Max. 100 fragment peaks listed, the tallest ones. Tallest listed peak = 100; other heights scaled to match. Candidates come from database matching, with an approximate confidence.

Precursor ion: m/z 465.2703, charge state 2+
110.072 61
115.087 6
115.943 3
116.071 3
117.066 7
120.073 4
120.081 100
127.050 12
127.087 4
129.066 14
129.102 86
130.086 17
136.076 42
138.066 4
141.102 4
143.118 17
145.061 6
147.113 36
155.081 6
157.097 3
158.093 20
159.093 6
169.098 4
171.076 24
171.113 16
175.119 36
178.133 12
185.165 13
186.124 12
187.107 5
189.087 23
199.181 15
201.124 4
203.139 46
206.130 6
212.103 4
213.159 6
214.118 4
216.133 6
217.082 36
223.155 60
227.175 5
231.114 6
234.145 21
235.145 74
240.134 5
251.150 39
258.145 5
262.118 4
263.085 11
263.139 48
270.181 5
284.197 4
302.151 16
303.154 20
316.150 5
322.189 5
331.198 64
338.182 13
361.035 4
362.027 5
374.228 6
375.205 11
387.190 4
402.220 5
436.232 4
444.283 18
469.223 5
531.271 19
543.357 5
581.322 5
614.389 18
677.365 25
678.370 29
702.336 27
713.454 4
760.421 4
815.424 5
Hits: {"TDVAVLPSK": "99%"}
Modifications: none; Theoretical neutral mass: 928.5229 Da; Precursor error: +3.3 ppm; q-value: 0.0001; From protein: Tim44-like domain-containing protein (LOC101251332, A0A3Q7EMK5); Order taken from the database: T1-D2
Fragment ions: 147.113 [y(1) +K] | 234.145 [y(2) +S] | 331.198 [y(3) +P] | 444.283 [y(4) +L] | 543.357 [y(5) +V] | 614.389 [y(6) +A] | 713.454 [y(7) +V] | 217.082 [b(2) +TD] | 316.150 [b(3) +V] | 387.190 [b(4) +A] | 129.102 [y(1)-H2O] | 130.086 [y(1)-NH3] | 216.133 [y(2)-H2O] | 189.087 [a(2)] | 270.181 [internal VAV] | 284.197 [internal AVL]

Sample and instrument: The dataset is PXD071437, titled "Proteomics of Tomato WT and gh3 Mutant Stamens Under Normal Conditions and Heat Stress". In terms of species, the sample is from Solanum lycopersicum. Proteomes of tomato Micro-Tom wild type and gh3 mutant stamens are compared. Stamens from 10 mm buds were sampled under normal conditions and after 5 days of heat stress. The design tests genotype and heat effects. Recorded for this sample: strain: Micro-Tom; material: stamens from 10 mm floral buds. The sample was digested using trypsin. What were the spectra measured on? Q Exactive.